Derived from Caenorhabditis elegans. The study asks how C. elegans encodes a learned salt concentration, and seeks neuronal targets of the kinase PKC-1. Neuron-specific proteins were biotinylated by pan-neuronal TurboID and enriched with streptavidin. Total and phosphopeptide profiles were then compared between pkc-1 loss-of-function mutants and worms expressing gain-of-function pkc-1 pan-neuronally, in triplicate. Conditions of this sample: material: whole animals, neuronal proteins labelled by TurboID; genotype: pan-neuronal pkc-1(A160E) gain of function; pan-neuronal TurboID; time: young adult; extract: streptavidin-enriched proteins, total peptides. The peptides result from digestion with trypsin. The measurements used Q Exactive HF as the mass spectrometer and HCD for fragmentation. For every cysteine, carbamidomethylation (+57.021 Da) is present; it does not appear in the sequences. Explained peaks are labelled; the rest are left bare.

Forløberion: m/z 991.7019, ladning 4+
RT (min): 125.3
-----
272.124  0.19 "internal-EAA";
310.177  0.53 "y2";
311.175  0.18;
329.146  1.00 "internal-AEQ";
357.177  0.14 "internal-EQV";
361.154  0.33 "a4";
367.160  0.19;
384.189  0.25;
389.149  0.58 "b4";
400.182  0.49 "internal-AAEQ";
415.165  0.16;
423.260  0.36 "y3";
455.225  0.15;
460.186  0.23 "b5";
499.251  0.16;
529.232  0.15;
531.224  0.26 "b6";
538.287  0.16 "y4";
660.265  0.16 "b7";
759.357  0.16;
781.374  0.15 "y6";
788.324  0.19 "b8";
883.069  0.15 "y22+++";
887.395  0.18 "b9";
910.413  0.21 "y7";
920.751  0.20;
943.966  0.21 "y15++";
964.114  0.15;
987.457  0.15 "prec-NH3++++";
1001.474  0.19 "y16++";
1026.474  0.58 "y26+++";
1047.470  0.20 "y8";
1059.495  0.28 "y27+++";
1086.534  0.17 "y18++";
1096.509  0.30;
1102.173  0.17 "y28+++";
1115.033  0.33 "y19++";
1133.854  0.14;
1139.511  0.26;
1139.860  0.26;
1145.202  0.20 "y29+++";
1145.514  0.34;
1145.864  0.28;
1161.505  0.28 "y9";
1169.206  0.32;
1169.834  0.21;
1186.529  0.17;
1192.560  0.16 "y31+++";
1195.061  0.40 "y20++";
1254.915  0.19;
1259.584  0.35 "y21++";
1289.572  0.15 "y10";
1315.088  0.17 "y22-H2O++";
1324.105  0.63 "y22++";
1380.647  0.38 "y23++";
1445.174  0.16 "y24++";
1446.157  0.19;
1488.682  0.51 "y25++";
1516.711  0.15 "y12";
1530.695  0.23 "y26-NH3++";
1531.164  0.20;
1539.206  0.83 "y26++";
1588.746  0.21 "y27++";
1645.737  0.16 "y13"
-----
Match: MAGEAAEQVTSEIEECGGLDKIENLQNHENEDIYK [very high]
PTMs: only the fixed ones; Matched intensity: 73%; Cleavages seen: 26 of 34; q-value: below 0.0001